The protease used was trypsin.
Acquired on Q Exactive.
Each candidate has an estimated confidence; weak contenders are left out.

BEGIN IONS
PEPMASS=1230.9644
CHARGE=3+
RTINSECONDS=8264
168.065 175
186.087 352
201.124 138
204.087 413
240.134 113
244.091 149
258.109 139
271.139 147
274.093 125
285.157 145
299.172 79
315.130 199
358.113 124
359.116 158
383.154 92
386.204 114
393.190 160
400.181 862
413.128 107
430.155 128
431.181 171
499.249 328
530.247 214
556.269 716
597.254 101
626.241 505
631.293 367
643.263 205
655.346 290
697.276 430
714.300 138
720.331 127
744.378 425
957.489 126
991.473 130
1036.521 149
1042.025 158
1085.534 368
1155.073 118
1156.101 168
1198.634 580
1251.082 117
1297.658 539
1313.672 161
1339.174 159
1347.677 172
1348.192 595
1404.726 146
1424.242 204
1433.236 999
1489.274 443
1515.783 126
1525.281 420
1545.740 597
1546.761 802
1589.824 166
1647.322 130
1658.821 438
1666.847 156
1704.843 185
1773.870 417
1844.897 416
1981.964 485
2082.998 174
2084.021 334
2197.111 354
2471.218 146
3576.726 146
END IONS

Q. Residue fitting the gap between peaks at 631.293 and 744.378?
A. The gap amounts to 113.085; the matching residue is leucine or isoleucine (L/I) at residue mass 113.084.

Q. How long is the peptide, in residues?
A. Residues: 34.

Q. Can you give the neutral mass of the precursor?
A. Mass (neutral) 3689.871 Da, computed as (m/z − 1.00728) × 3.

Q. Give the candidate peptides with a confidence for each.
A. ANVDNEALGLTGNIILTHADLTMDIQNVITHSMR
Estimated confidence: fairly confident

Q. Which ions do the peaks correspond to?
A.
ion	m/z
b4	400.18
y13	1545.74
y10	1198.63
b6-NH3	626.24
y17	1981.96
y27++	1489.27
y14	1658.82
b7-NH3	697.28
y6	744.38
y15	1773.87
y16	1844.90
y9	1085.53
y5	631.29
b2	186.09
y4	530.25
b6	643.26
y26-NH3++	1424.24
int NEA	315.13
y18	2083.00
y24++	1347.68
y11	1313.67
y3	393.19
y24-NH3++	1339.17
int DNE	359.12
y18++	1042.03
int NE	244.09
b3	285.16
b7	714.30
y17++	991.47
int DNEA	430.16
y28-H2O++	1515.78
y8	957.49
y20++	1155.07
int LTGN	386.20
b4-NH3	383.15

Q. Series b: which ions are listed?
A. b2, b3, b4, b6 and b7.